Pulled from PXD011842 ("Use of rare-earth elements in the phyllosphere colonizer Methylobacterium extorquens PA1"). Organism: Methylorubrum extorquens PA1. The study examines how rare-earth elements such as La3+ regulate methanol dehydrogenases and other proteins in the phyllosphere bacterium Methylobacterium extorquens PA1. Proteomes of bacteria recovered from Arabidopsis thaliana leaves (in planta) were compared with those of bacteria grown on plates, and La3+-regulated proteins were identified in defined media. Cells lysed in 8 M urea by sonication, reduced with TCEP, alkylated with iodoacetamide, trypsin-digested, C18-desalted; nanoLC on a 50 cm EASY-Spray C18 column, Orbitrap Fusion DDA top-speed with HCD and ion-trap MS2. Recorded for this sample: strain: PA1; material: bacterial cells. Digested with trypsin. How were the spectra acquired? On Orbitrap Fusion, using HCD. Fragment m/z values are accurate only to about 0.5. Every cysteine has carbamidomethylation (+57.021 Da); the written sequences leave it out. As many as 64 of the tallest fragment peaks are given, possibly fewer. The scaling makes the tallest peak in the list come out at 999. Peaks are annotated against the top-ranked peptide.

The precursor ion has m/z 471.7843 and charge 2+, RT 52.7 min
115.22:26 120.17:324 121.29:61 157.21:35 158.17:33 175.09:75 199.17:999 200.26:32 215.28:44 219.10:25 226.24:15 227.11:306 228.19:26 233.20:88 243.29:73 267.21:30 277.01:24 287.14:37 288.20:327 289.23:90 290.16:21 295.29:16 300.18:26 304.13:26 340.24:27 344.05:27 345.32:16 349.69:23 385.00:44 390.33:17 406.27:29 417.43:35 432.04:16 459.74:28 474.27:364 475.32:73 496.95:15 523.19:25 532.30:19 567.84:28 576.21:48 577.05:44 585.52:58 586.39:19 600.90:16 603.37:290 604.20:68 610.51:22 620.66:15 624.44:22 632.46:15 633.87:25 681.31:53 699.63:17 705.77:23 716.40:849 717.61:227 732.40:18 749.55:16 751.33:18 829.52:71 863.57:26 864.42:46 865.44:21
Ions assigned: y1 (175.09) | y2 (304.13) | y4 (474.27) | y5 (603.37) | y6 (716.40) | y7 (829.52) | b2 (227.11) | b3 (340.24) | y1-H2O (157.21) | y2-NH3 (287.14) | a2 (199.17) | y4 M+1 (475.32) | y5 M+1 (604.20)
Proposed peptide: LILEGIER - 0.99
Mods: none | Calculated mass: 941.5546 Da | Mass error: -0.6 ppm | Protein's organism: Methylorubrum extorquens | Neutral mass: 941.554 Da